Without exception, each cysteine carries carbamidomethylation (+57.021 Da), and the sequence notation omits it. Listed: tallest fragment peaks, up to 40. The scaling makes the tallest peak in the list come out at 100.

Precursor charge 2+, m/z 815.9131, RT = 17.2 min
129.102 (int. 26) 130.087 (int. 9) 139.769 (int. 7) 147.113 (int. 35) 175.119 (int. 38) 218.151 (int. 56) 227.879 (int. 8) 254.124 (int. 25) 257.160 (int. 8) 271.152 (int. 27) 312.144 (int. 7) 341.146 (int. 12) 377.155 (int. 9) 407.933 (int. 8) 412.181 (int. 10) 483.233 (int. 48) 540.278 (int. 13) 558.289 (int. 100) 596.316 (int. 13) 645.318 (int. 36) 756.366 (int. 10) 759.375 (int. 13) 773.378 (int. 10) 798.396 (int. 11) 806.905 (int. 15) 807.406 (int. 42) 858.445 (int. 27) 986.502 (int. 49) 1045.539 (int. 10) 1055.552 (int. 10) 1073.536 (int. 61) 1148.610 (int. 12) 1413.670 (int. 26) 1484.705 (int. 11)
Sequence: NRPDIYVQSPGGEAK (99%)
Elemental formula: C70H111N21O24
Error: +0.3 ppm
Cleavages seen: 9 of 14
Protein match: Tol-Pal system protein TolB (tolB, Q1D0D0)
Species: Myxococcus xanthus
Precursor neutral mass: 1629.812 Da
Stretches of unproven order: N1-R2, P3-D4, P10-E13
Interpreted peaks: 147.113 (y1 +K) | 218.151 (y2 +A) | 558.289 (y6) | 645.318 (y7 +S) | 773.378 (y8 +Q) | 1148.610 (y11 +IYV) | 271.152 (b2 +NR) | 483.233 (b4 +PD) | 596.316 (b5 +I) | 759.375 (b6 +Y) | 858.445 (b7 +V) | 986.502 (b8 +Q) | 1073.536 (b9 +S) | 1413.670 (b13) | 1484.705 (b14 +A) | 129.102 (y1-H2O) | 130.087 (y1-NH3) | 540.278 (y6-H2O) | 254.124 (b2-NH3) | 1045.539 (a9) | 806.905 (precursor-H2O++) | 807.406 (precursor-NH3++) | 341.146 (internal PGGE) | 412.181 (internal PGGEA)

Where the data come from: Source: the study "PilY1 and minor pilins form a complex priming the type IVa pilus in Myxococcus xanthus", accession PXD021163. Sample from Myxococcus xanthus DK 1622. Recorded for this sample: strain: DK1622 derivative. The protein sample was treated with trypsin for digestion. Which instrument? Q Exactive.